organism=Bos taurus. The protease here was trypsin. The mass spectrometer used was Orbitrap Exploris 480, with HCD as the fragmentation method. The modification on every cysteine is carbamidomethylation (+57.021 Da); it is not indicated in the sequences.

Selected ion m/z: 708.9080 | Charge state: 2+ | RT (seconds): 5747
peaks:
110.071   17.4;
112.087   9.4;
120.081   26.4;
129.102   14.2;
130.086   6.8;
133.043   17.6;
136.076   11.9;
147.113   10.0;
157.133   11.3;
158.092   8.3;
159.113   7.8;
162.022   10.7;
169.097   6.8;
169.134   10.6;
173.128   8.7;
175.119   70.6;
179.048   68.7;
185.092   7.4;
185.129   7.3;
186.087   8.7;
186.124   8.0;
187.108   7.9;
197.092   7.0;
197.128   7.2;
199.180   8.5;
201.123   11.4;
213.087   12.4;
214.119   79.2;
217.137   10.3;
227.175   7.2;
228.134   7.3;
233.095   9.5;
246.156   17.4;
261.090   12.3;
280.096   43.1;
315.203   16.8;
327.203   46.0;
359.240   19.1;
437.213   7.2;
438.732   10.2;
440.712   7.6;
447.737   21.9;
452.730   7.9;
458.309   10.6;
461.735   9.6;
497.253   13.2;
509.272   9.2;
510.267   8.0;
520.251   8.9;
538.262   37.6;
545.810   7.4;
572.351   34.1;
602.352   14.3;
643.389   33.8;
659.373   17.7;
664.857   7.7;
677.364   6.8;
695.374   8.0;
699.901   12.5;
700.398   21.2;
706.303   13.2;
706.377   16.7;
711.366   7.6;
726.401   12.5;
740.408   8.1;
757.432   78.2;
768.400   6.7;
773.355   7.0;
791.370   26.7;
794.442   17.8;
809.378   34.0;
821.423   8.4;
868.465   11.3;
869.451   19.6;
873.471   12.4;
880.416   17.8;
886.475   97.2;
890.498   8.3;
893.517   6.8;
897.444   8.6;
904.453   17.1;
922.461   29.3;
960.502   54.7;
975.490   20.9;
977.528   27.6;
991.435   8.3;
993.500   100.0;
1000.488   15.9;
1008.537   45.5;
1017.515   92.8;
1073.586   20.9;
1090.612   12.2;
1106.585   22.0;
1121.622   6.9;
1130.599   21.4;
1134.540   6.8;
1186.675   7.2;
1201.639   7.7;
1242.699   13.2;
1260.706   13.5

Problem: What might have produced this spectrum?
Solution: VNLISFANNLRR - confident

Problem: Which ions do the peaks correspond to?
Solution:
175.119  y1
890.498  y7
977.528  y8
1090.612  y9
545.810  y9++
602.352  y10++
659.373  y11++
214.119  b2
327.203  b3
1242.699  b11
158.092  y1-NH3
726.401  y6-NH3
873.471  y7-NH3
960.502  y8-NH3
1073.586  y9-NH3
1186.675  y10-NH3
197.092  b2-NH3
186.124  a2
699.901  parent-H2O++
700.398  parent-NH3++
112.087  immonium R-NH3
120.081  immonium F

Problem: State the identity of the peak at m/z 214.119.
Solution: Ion: b2. m/z: 214.119. Corresponds to the first 2 residues (VN), charge 1+.

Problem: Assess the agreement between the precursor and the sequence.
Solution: The expected m/z is 708.9071, making the error +1.2 ppm.

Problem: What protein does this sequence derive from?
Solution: Prominin-1 (E9LZ03), residues 646 to 657 (shared; other genes: 1).